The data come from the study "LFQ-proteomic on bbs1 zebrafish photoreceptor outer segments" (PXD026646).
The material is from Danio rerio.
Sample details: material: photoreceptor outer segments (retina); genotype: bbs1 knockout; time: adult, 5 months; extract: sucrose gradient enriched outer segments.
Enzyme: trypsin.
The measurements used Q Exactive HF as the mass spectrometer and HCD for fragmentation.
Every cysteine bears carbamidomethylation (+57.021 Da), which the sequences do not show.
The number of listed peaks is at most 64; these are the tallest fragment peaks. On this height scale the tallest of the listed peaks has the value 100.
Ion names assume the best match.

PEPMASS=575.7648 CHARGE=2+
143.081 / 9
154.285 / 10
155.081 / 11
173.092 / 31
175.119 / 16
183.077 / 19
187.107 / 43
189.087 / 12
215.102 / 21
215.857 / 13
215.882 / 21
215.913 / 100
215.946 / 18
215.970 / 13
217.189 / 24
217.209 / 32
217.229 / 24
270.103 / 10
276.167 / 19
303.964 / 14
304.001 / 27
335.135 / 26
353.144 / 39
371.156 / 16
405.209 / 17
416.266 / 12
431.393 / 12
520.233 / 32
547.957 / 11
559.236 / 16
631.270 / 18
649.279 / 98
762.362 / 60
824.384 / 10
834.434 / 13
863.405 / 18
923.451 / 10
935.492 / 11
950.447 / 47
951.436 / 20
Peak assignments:
173.092: a2+
175.119: y1+
183.077: b2-H2O+
189.087: ST internal
270.103: b3-H2O+
276.167: y2+
371.156: b4-H2O+
405.209: y3+
520.233: y4+
631.270: y5-H2O+
649.279: y5+
762.362: y6+
863.405: y7+
950.447: y8+
Top hit: EASTLEDETR - confident
Modified residues: none | Precursor error: +0.1 ppm | Cleavages seen: 8 of 9 | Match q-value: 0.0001 | Source protein: Transporter (slc6a17, X1WEE1) | Taxon: Danio rerio | Measured neutral mass: 1149.515 Da